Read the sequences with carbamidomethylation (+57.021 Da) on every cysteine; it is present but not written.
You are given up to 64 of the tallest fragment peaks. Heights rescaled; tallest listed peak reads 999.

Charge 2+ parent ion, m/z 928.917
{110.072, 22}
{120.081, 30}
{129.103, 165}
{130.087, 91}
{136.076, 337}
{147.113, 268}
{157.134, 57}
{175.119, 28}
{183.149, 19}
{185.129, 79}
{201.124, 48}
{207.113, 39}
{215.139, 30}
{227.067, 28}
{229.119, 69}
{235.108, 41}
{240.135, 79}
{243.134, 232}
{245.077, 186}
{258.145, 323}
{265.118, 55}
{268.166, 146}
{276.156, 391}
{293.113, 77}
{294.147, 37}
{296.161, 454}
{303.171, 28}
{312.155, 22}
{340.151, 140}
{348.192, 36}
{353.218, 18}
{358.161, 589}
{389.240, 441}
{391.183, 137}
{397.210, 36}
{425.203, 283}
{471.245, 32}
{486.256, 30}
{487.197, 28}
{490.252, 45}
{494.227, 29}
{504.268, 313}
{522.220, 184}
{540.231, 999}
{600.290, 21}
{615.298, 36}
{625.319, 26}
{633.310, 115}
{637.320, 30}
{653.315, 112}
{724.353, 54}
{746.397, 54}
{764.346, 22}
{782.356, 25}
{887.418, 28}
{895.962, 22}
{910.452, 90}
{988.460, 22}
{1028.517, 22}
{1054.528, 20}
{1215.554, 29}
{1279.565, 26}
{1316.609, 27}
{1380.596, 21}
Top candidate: LAYETGSM(+15.99)TYSFVN(+0.98)EK [near certain, 99%]
Modifications: oxidation on M8 and deamidation on N14
Monoisotopic mass: 1855.8186 Da
Order taken from the database: L1-A2, G6-M8
What each peak is:
{110.072, 22} [unassigned]
{120.081, 30} [imm. F]
{129.103, 165} [y1-H2O]
{130.087, 91} [y1-NH3]
{136.076, 337} [imm. Y]
{147.113, 268} [y1]
{157.134, 57} [a2]
{175.119, 28} [unassigned]
{183.149, 19} [unassigned]
{185.129, 79} [b2]
{201.124, 48} [unassigned]
{207.113, 39} [unassigned]
{215.139, 30} [unassigned]
{227.067, 28} [unassigned]
{229.119, 69} [unassigned]
{235.108, 41} [unassigned]
{240.135, 79} [unassigned]
{243.134, 232} [unassigned]
{245.077, 186} [unassigned]
{258.145, 323} [y2-H2O]
{265.118, 55} [unassigned]
{268.166, 146} [unassigned]
{276.156, 391} [y2]
{293.113, 77} [unassigned]
{294.147, 37} [unassigned]
{296.161, 454} [unassigned]
{303.171, 28} [unassigned]
{312.155, 22} [unassigned]
{340.151, 140} [unassigned]
{348.192, 36} [b3]
{353.218, 18} [unassigned]
{358.161, 589} [unassigned]
{389.240, 441} [unassigned]
{391.183, 137} [y3]
{397.210, 36} [unassigned]
{425.203, 283} [unassigned]
{471.245, 32} [unassigned]
{486.256, 30} [unassigned]
{487.197, 28} [unassigned]
{490.252, 45} [y4]
{494.227, 29} [unassigned]
{504.268, 313} [unassigned]
{522.220, 184} [unassigned]
{540.231, 999} [unassigned]
{600.290, 21} [unassigned]
{615.298, 36} [unassigned]
{625.319, 26} [unassigned]
{633.310, 115} [unassigned]
{637.320, 30} [y5]
{653.315, 112} [unassigned]
{724.353, 54} [y6]
{746.397, 54} [unassigned]
{764.346, 22} [unassigned]
{782.356, 25} [unassigned]
{887.418, 28} [y7]
{895.962, 22} [unassigned]
{910.452, 90} [unassigned]
{988.460, 22} [y8]
{1028.517, 22} [unassigned]
{1054.528, 20} [unassigned]
{1215.554, 29} [y11-CH4SO]
{1279.565, 26} [y11]
{1316.609, 27} [y12-CH4SO]
{1380.596, 21} [y12]

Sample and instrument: Species listed for the study: Spodoptera frugiperda and Trichoplusia ni. The sample: strain: Sf21; material: cells; extract: tryptic peptides, high pH reversed-phase prefractionated; method: MaxQuant Andromeda peak list, HCD FTMS. Proteolysis: trypsin. Fragments with a clear isotope pattern were recalculated as singly charged ions.